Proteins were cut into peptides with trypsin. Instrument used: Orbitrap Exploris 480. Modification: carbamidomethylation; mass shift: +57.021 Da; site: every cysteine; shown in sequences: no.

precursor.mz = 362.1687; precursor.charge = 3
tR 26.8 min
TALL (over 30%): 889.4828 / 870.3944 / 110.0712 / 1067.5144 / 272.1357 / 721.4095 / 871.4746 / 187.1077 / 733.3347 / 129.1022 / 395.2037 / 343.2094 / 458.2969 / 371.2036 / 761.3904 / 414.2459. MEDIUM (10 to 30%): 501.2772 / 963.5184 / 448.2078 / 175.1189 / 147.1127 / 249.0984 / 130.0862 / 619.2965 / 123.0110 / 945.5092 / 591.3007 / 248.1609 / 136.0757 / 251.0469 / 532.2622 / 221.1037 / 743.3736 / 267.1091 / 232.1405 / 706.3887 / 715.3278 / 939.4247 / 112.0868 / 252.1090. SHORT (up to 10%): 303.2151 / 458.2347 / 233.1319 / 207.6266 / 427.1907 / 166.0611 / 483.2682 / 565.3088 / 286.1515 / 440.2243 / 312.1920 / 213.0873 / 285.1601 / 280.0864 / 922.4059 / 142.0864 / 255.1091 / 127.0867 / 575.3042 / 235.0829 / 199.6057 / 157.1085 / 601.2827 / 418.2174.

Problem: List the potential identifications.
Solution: DVHNSHYGR [0.99]

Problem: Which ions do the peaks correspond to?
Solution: 175.1189 [y1], 232.1405 [y2], 395.2037 [y3], 532.2622 [y4], 619.2965 [y5], 733.3347 [y6], 870.3944 [y7], 157.1085 [y1-H2O], 601.2827 [y5-H2O], 715.3278 [y6-H2O], 187.1077 [a2], 110.0712 [immonium H], 112.0868 [immonium R-NH3], 136.0757 [immonium Y]

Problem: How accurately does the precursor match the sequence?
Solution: The error is -0.3 ppm, given a calculated m/z of 362.1688.

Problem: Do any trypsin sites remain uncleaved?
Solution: None.